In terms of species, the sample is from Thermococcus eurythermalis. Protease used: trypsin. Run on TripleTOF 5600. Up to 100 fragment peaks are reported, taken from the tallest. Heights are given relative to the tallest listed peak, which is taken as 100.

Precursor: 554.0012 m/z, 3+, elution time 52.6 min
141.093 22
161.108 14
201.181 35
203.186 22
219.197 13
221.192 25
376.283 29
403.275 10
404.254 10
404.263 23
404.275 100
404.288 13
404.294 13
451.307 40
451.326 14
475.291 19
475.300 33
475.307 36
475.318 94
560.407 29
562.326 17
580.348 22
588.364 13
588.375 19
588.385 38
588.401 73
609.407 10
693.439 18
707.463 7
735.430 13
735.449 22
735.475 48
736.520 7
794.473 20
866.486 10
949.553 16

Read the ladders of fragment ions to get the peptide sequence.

Given a precursor m/z of 554.0012 and a charge of 3+, the neutral mass equals 1658.982 Da.

Stepping through the y ions from the C-terminus, beginning from water plus a proton (19.018):
y1 451.326: +432.308 = K(+304.21)
y3 693.439: +242.113 = a gap that fits E + L/I, or N + Q (order open)
y4 794.473: +101.034 = T
Gap between the last y ion and the whole peptide (MH+): 865.52 = unidentified residues

From the N-terminus, the b series, with one proton (1.007) as its origin:
b1 404.275: +403.268 = V with the terminal +304.21
b2 475.318: +71.043 = A
b3 588.401: +113.083 = L/I
b4 735.475: +147.074 = F

Across the two ladders, b 735.475 to the complement of y 794.473: 131.05 = M

Together the steps give (+304.21)-VALFMT[242.113 Da]K(+304.21), with each open stretch written as its mass. Leu and Ile weigh the same, so both are written L.

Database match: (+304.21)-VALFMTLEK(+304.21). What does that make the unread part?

Gap 242.113 -> LE (242.127)
Calculated mass 1658.989 Da; observed 1658.982 Da.

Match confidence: 0.99
Marked peaks:
a1	376.283
b1	404.275
y1	451.326
b2	475.318
a3	560.407
y2-H2O	562.326
y2	580.348
b3	588.401
y3	693.439
a4	707.463
b4	735.475
y4	794.473
b5	866.486
b6-H2O	949.553